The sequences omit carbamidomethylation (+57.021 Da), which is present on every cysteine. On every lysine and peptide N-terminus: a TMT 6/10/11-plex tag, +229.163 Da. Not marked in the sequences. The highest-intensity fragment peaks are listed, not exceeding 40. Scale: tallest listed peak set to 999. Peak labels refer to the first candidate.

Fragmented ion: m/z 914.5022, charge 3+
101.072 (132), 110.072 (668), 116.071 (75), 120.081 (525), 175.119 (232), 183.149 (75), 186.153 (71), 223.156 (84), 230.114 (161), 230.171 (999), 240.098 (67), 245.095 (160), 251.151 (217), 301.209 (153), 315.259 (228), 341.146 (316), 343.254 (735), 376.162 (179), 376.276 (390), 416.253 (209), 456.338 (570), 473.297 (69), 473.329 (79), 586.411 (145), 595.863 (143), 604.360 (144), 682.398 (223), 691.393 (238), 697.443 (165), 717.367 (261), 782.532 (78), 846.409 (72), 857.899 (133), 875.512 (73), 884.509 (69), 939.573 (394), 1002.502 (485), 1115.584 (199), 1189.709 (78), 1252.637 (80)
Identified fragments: y1 at 175.119, y6 at 717.367, y7 at 846.409, y9 at 1002.502, y10 at 1115.584, y11 at 1252.637, b1 at 343.254, b2 at 456.338, b5 at 697.443, b7 at 939.573, y2-NH3 at 376.162, a1 at 315.259, int. LH-CO at 223.156, int. LH at 251.151, int. PDQ at 341.146, imm(Q) at 101.072, imm(H) at 110.072, whole tag at 230.171
Peptide: LLPSGLEPDQPLHLGVEGGPLW(diox)R
Confidence: 40%
Observed mass: 2740.485 Da

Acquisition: Sample from Mus musculus. Sample details: strain: C57BL/6 background; material: tibialis anterior muscle; health: mixed: healthy and Duchenne muscular dystrophy models; time: 80 weeks of age; multiplexed genotypes: wild type, mdx, mdx52 (3 mice each); fraction: IEF fraction 58. Protease for the digest: trypsin. Spectra were recorded on Q Exactive using HCD fragmentation.